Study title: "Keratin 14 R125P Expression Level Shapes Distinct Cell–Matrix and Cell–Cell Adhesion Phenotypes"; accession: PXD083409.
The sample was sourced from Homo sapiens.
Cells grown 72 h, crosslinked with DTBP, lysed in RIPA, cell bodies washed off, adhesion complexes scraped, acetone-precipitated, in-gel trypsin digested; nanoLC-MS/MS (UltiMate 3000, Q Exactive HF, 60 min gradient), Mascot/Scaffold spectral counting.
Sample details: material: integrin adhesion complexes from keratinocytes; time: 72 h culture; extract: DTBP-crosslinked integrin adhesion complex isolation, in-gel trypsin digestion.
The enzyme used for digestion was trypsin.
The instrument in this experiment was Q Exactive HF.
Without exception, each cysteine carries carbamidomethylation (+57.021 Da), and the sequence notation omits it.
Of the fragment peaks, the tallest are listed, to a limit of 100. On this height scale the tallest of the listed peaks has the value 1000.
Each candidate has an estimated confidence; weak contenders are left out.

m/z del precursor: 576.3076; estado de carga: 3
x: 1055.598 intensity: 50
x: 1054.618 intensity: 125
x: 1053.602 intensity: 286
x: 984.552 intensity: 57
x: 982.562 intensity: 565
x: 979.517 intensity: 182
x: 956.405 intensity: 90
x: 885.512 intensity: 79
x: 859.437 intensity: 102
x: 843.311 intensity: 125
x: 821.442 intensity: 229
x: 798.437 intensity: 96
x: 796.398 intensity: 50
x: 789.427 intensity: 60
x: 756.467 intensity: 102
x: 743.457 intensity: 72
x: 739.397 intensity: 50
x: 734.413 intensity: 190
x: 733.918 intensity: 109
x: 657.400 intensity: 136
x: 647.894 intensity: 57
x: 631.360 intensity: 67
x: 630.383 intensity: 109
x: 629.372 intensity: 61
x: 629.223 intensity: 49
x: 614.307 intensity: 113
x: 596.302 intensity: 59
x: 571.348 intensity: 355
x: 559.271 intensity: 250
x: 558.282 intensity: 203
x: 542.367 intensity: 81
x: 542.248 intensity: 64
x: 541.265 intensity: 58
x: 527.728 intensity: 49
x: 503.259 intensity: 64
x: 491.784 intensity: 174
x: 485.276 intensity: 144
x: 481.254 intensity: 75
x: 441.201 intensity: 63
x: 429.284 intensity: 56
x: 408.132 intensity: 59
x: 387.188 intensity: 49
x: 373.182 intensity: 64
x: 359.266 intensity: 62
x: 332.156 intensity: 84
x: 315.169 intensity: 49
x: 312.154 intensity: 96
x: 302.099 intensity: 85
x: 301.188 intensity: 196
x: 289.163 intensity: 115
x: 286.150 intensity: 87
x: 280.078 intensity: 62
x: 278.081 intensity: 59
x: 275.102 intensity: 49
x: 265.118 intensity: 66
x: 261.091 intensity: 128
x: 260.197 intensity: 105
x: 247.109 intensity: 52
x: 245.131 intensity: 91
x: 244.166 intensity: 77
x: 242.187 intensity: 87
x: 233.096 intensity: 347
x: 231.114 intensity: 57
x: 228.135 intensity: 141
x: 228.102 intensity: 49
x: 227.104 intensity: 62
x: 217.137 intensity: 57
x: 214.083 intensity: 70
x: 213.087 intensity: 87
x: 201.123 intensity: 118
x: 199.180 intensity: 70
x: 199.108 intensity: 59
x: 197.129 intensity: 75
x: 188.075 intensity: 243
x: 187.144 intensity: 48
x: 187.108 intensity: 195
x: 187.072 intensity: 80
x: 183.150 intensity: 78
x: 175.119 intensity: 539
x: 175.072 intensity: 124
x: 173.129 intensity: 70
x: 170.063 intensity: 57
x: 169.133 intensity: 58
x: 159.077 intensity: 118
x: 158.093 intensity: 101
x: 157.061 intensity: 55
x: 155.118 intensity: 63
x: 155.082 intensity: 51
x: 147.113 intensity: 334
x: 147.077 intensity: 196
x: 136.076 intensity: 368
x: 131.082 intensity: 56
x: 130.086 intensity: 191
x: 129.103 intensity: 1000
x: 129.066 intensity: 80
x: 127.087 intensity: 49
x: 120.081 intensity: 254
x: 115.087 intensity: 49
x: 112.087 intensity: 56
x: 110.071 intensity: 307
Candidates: {"MEGDLKAPEVDIKGPK": 0.99}
Modifications: none
Elemental formula: C75H127N19O25S
Monoisotopic mass: 1725.8971 Da
Bonds covered: 13 of 15
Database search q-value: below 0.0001
From protein: Neuroblast differentiation-associated protein AHNAK (AHNAK, Q09666)
Organism: Homo sapiens
Peak annotations:
129.10  y1-H2O
130.09  y1-NH3
147.11  y1
233.10  a2
244.17  y2
261.09  b2
301.19  y3
302.10  EGD internal
373.18  b7²⁺
429.28  y4
441.20  PEVD internal
491.78  y9²⁺
542.37  y5
647.89  y12²⁺
657.40  y6
733.92  y14²⁺
734.41  y14²⁺ iso1
756.47  y7
789.43  y15-H2O²⁺
798.44  y15²⁺
885.51  y8
982.56  y9
1053.60  y10